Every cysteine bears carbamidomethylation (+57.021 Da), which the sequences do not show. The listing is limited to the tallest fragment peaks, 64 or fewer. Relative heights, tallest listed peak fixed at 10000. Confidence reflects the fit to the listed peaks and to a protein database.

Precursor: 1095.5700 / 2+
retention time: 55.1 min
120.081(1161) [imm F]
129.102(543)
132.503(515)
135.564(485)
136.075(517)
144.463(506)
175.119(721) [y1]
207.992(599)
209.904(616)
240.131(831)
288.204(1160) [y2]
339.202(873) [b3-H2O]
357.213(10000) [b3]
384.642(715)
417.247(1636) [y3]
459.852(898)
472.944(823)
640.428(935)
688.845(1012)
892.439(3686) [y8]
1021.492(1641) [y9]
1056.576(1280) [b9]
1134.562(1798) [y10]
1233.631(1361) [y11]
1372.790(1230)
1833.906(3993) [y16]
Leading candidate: KLDPFQEVVLESSSVDELR
Confidence in the match: very likely
Intensity explained: 74%
Backbone bonds with an ion: 8 of 18

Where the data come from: The origin of the sample is Homo sapiens. Fragmentation mode: HCD.